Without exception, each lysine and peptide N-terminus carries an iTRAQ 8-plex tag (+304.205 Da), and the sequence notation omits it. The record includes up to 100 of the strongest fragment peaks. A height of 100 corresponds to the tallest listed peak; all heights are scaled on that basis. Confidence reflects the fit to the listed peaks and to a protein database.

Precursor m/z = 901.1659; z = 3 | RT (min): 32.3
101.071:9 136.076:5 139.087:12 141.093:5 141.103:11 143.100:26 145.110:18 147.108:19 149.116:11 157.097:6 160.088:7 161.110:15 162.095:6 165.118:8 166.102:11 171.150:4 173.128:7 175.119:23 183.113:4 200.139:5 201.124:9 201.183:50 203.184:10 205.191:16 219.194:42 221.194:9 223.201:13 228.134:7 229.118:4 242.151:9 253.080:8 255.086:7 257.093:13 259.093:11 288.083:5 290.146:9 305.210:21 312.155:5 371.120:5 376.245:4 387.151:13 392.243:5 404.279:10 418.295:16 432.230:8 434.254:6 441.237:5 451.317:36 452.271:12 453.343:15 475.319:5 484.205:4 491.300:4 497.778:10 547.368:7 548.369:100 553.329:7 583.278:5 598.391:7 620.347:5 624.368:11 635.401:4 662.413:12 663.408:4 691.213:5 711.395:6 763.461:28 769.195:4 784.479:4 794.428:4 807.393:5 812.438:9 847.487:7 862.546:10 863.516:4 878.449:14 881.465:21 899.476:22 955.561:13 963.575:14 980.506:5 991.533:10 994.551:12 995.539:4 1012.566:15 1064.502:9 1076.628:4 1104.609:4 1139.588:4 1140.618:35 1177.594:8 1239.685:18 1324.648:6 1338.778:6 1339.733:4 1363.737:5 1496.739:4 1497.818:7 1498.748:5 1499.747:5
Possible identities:
#1 FTASTSIQVVGDDLTVTNPK, 99%
Precursor error: -1.4 ppm | Matched intensity: 36% | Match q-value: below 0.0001 | Residues the ladder does not order: F1-T2, G11-L14, T15-V16
Peak labels:
548.369,y2
451.317,y1
1140.618,b8
763.461,y4
899.476,b6
305.210,whole tag
881.465,b6-H2O
1239.685,b9
1012.566,b7
963.575,y6
387.151,internal-VGDD
662.413,y3
994.551,b7-H2O
624.368,b3
812.438,b5
101.071,immonium Q
553.329,b2
711.395,b4
288.083,internal-GDD
1363.737,y10
794.428,b5-H2O

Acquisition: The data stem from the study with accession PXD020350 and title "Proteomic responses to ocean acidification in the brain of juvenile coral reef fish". organism=Acanthochromis polyacanthus. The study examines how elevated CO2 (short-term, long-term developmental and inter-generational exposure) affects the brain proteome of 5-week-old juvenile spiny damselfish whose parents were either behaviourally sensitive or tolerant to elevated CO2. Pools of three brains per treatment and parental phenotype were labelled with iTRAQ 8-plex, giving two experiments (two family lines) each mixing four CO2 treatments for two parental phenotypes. Sample details: material: whole brain; time: juvenile, 5 weeks old; extract: protein, tryptic peptides, SCX fractionated; mixed channels: control and elevated CO2 (short-term, long-term, inter-generational) for sensitive and tolerant parental phenotypes. The peptides result from digestion with trypsin. What were the spectra measured on? Q Exactive HF.